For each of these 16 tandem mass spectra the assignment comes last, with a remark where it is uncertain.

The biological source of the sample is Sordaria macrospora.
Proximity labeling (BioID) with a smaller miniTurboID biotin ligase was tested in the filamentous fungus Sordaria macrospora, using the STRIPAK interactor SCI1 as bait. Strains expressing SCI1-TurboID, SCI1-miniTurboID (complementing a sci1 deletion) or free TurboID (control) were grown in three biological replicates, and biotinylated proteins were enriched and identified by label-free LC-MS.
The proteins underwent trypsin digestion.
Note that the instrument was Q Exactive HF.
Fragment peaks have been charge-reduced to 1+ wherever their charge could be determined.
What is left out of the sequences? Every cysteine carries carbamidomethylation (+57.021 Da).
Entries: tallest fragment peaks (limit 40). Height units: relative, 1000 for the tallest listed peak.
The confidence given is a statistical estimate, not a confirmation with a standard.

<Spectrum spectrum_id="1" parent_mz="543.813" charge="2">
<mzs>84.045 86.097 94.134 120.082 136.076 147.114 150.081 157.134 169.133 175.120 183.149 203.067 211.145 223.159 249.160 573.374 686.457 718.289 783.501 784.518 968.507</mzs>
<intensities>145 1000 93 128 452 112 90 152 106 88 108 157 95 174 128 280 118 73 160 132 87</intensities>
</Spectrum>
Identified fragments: 175.120: y(1) +R, 573.374: y(5), 686.457: y(6) +L, 203.067: b(2) +SD, 183.149: int PL-CO, 211.145: int PL, 86.097: immonium L/I
Candidates, best first:
  SDTPLLTAIR, 0.99
Molecular formula: C47H83N13O16
Calculated monoisotopic mass: 1085.6081 Da
Species: Sordaria macrospora

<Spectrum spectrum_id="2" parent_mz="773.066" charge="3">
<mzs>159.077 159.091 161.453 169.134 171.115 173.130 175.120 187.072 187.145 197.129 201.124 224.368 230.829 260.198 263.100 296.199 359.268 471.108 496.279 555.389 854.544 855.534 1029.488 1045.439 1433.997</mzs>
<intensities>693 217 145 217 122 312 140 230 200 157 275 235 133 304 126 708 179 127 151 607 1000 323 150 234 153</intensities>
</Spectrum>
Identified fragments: 260.198: y(2) +IK, 359.268: y(3) +V, 555.389: y(5) +PV, 854.544: y(8) +GIE, 187.072: b(2) +DA, 1045.439: b(9), 159.077: a(2), 169.134: int PV-CO, 171.115: int GI, 173.130: int TV-CO, 197.129: int PV, 201.124: int TV, 296.199: int PVV
Candidates, best first:
  DAMDFLHSQFATVGIEPVVIK, 0.90
Molecular formula: C106H165N25O31S
Calculated monoisotopic mass: 2316.1824 Da
Species: Sordaria macrospora

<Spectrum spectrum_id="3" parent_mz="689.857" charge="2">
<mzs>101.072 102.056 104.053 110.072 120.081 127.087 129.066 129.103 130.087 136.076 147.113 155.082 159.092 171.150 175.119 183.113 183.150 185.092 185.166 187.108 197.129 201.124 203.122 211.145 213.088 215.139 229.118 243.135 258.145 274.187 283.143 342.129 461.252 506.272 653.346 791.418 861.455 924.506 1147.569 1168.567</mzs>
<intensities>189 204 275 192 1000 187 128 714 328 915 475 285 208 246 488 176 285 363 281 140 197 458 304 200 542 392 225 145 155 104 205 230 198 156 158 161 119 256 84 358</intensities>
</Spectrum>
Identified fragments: 147.113: y(1) +K, 653.346: y(5), 924.506: y(8) +GTI, 1168.567: y(10) +DE, 211.145: b(2) +LP, 129.103: y(1)-H2O, 130.087: y(1)-NH3, 258.145: y(2)-H2O, 183.150: a(2), 342.129: int PDE, 102.056: immonium E, 136.076: immonium Y
Candidates, best first:
  LPDEGTIYTLEK, 0.90
Molecular formula: C62H99N13O22
Calculated monoisotopic mass: 1377.7028 Da
Species: Sordaria macrospora

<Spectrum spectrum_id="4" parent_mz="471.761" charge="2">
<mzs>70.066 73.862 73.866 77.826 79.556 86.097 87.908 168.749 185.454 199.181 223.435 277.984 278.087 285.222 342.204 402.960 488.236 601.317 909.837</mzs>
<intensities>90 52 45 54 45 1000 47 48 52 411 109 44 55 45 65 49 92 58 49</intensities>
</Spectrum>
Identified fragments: 488.236: y(4), 601.317: y(5) +I, 342.204: b(3) +LLD, 199.181: a(2), 70.066: immonium P, 86.097: immonium L/I
Candidates, best first:
  LLDIPEDK, 0.90
Molecular formula: C42H71N9O15
Calculated monoisotopic mass: 941.5070 Da
Species: Sordaria macrospora

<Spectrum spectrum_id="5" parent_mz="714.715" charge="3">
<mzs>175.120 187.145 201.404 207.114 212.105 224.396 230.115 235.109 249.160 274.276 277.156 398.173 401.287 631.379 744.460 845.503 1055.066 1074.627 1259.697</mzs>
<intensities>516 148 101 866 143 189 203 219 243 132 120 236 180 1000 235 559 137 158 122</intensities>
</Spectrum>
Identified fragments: 175.120: y(1) +R, 401.287: y(3) +LL, 631.379: y(5) +TE, 744.460: y(6) +I, 845.503: y(7) +T, 1074.627: y(9) +TQ, 235.109: b(2) +AY, 398.173: b(3) +Y, 207.114: a(2), 212.105: int TQ-H2O, 230.115: int TQ, 249.160: int YL-CO, 277.156: int YL
Candidates, best first:
  AYYLEDSIITQTITELLR, 0.90
Molecular formula: C97H156N22O32
Calculated monoisotopic mass: 2141.1256 Da
Species: Sordaria macrospora

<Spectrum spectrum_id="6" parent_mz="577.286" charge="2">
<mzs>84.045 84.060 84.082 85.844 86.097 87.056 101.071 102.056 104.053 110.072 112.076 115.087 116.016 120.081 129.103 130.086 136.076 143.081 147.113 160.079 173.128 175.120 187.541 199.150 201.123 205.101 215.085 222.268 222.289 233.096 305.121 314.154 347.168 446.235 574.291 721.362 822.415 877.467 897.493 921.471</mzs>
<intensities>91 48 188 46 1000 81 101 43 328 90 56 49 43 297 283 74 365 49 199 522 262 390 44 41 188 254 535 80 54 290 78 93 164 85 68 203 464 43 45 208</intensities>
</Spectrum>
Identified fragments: 175.120: y(1) +R, 347.168: y(3) +GD, 446.235: y(4) +V, 574.291: y(5) +Q, 721.362: y(6) +F, 822.415: y(7) +T, 921.471: y(8) +V, 233.096: b(2) +MT, 215.085: b(2)-H2O, 314.154: b(3)-H2O, 205.101: a(2), 173.128: int TV-CO, 201.123: int TV, 84.045: immonium Q-NH3, 101.071: immonium Q, 104.053: immonium M, 120.081: immonium F
Candidates, best first:
  MTVTFQVGDR, 0.99
Molecular formula: C49H80N14O16S
Calculated monoisotopic mass: 1152.5597 Da
Species: Sordaria macrospora

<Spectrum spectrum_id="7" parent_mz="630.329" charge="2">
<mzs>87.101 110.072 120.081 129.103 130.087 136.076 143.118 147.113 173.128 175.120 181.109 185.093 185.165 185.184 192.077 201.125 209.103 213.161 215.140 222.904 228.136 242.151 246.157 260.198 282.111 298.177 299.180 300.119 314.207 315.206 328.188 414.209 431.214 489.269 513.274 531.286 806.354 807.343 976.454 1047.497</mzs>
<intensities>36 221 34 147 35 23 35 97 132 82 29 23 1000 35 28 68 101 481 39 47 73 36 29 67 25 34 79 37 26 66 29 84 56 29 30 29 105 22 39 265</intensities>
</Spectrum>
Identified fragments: 147.113: y(1) +K, 260.198: y(2) +I, 489.269: y(4) +ND, 806.354: y(7) +SDD, 976.454: y(9) +GL, 1047.497: y(10) +A, 213.161: b(2) +IV, 129.103: y(1)-H2O, 130.087: y(1)-NH3, 185.165: a(2), 173.128: int LS-CO, 201.125: int LS, 228.136: int VAG, 242.151: int AGL
Candidates, best first:
  IVAGLSDDNDIK, 0.99
Molecular formula: C53H90N14O21
Calculated monoisotopic mass: 1258.6405 Da
Species: Sordaria macrospora

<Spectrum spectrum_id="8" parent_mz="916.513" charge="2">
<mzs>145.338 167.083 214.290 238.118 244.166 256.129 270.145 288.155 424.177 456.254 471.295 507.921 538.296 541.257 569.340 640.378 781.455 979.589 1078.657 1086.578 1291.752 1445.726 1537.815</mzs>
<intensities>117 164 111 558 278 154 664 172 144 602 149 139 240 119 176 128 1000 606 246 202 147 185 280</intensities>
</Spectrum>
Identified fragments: 244.166: y(2) +PK, 471.295: y(4) +NL, 781.455: y(7) +PNV, 979.589: y(9) +VV, 1078.657: y(10) +V, 1291.752: y(12) +NV, 541.257: b(6), 424.177: b(5)-H2O, 256.129: a(3), 538.296: int PNVNL
Candidates, best first:
  DAPSAVNVVVVPNVNLPK, 0.90
Molecular formula: C82H138N22O25
Calculated monoisotopic mass: 1831.0203 Da
Species: Sordaria macrospora

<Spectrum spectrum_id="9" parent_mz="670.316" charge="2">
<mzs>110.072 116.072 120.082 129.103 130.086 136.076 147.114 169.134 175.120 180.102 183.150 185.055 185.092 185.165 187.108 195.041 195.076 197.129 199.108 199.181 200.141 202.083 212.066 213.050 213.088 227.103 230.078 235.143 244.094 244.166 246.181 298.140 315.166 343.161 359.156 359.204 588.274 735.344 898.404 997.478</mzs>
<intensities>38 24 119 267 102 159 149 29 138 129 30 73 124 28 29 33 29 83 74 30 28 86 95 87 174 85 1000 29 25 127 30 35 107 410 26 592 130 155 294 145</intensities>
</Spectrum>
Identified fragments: 175.120: y(1) +R, 359.204: y(3) +PS, 588.274: y(6) +GGD, 735.344: y(7) +F, 898.404: y(8) +Y, 997.478: y(9) +V, 230.078: b(2) +DN, 343.161: b(3) +I, 212.066: b(2)-H2O, 213.050: b(2)-NH3, 202.083: a(2), 315.166: a(3), 185.092: int PS, 213.088: int DP, 120.082: immonium F, 136.076: immonium Y
Candidates, best first:
  DNIVYFGGDPSR, 0.99
Molecular formula: C59H86N16O20
Calculated monoisotopic mass: 1338.6204 Da
Species: Sordaria macrospora

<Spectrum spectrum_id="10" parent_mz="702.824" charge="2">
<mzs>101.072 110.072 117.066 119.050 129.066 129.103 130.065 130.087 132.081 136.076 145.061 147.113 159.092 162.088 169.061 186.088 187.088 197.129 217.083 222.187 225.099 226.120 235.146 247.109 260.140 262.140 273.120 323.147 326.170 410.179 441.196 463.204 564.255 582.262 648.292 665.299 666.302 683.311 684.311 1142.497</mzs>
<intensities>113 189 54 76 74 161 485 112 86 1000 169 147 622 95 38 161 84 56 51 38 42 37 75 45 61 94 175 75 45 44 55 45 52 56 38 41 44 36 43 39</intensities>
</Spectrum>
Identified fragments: 147.113: y(1) +K, 262.140: y(2) +D, 326.170: b(3) +(pyro)-QLT, 441.196: b(4) +D, 129.103: y(1)-H2O, 130.087: y(1)-NH3, 197.129: a(2), 101.072: immonium Q
Candidates, best first:
  (pyro)-QLTDADKEQMDK, 0.90
Molecular formula: C57H93N15O24S
Calculated monoisotopic mass: 1403.6239 Da
Species: Sordaria macrospora

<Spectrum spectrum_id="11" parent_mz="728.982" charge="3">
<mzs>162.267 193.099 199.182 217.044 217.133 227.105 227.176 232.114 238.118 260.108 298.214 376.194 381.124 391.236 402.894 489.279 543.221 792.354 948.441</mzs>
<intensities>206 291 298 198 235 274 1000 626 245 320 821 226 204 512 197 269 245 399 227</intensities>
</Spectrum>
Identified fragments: 391.236: y(3) +PFK, 792.354: y(7), 948.441: y(9) +GV, 381.124: b(3) +GYC, 193.099: a(2), 543.221: int PEGVC
Candidates, best first:
  GYCPEGVCVQSGVDDGNPFK, 0.60

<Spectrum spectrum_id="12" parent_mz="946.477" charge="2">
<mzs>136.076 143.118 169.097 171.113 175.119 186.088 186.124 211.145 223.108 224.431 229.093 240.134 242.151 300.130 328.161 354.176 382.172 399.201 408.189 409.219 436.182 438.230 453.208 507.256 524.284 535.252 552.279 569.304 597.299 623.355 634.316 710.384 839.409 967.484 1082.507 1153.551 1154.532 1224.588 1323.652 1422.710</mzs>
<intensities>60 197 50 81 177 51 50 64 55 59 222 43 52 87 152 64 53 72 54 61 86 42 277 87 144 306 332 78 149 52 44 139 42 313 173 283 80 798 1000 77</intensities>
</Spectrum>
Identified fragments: 175.119: y(1) +R, 409.219: y(3) +SF, 597.299: y(5) +ST, 710.384: y(6) +L, 967.484: y(8) +QE, 1082.507: y(9) +D, 1153.551: y(10) +A, 1224.588: y(11) +A, 1323.652: y(12) +V, 1422.710: y(13) +V, 171.113: b(2) +GL, 242.151: b(3) +A, 569.304: b(6) +NNV, 453.208: b(5)-NH3, 552.279: b(6)-NH3, 143.118: a(2), 186.088: int AN, 229.093: int NN, 300.130: int ANN, 328.161: int NNV, 399.201: int ANNV
Candidates, best first:
  GLANNVVAADQELSTSFR, 0.99
Molecular formula: C80H130N24O29
Calculated monoisotopic mass: 1890.9436 Da
Species: Sordaria macrospora

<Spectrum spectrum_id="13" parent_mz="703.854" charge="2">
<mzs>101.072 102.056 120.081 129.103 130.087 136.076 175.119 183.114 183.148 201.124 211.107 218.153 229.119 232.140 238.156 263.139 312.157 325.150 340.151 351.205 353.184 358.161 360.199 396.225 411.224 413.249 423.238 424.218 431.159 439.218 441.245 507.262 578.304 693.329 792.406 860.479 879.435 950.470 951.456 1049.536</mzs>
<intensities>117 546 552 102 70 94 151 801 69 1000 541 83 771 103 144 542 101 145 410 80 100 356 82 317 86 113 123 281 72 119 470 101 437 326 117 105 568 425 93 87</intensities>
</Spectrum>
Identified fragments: 175.119: y(1) +R, 232.140: y(2) +G, 360.199: y(3) +Q, 507.262: y(4) +F, 578.304: y(5) +A, 693.329: y(6) +D, 792.406: y(7) +V, 879.435: y(8) +S, 950.470: y(9) +A, 1049.536: y(10) +V, 229.119: b(2) +EV, 358.161: b(3) +E, 211.107: b(2)-H2O, 340.151: b(3)-H2O, 439.218: b(4)-H2O, 102.056: a(1), 201.124: a(2), 101.072: immonium Q, 120.081: immonium F
Candidates, best first:
  EVEVASVDAFQGR, 0.90
Molecular formula: C60H95N17O22
Calculated monoisotopic mass: 1405.6838 Da
Species: Sordaria macrospora

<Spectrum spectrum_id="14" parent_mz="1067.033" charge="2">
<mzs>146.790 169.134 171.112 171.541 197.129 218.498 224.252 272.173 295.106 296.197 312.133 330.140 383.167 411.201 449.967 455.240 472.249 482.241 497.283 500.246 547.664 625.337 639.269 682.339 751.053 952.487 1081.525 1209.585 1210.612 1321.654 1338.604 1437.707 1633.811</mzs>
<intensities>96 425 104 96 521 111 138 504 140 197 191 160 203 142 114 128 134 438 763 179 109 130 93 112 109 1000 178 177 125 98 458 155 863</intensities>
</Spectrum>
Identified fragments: 272.173: y(2) +PR, 497.283: y(4) +PQ, 625.337: y(5) +Q, 952.487: y(8) +PET, 1081.525: y(9) +E, 1209.585: y(10) +Q, 1338.604: y(11) +E, 1437.707: y(12) +V, 1633.811: y(14) +PV, 171.112: b(2) +VA, 500.246: b(7), 411.201: b(6)-H2O, 482.241: b(7)-H2O, 472.249: a(7), 169.134: int PV-CO, 197.129: int PV, 296.197: int PVV, 682.339: int PVVEQE
Candidates, best first:
  VASGGGAPVVEQEPETQPQPR, 0.99
Molecular formula: C90H145N27O33
Calculated monoisotopic mass: 2132.0498 Da
Species: Sordaria macrospora

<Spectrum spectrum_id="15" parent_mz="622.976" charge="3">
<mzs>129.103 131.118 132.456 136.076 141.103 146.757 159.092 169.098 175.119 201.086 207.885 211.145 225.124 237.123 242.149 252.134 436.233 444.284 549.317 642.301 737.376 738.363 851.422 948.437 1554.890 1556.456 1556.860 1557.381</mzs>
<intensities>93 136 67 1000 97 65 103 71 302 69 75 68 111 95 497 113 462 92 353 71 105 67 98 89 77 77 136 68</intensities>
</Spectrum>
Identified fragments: 175.119: y(1) +R, 436.233: y(4) +GGF, 549.317: y(5) +I, 737.376: y(7) +GM, 851.422: y(8) +N, 242.149: b(2) +IQ, 948.437: y(9)-NH3, 642.301: y(12)-NH3++, 225.124: b(2)-NH3, 141.103: int PA-CO, 169.098: int PA, 136.076: immonium Y
Candidates, best first:
  IQLDPATYNNGMIGGFR, 0.90
Molecular formula: C82H127N23O25S
Calculated monoisotopic mass: 1865.9094 Da
Species: Sordaria macrospora

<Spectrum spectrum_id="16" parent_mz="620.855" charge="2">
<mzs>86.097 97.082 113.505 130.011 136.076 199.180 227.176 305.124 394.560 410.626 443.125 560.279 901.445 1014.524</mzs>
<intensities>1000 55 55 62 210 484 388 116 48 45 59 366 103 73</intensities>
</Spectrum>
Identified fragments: 901.445: y(7), 1014.524: y(8) +L, 227.176: b(2) +LI, 199.180: a(2), 86.097: immonium L/I
Candidates, best first:
  LILPDKDRDR, 0.60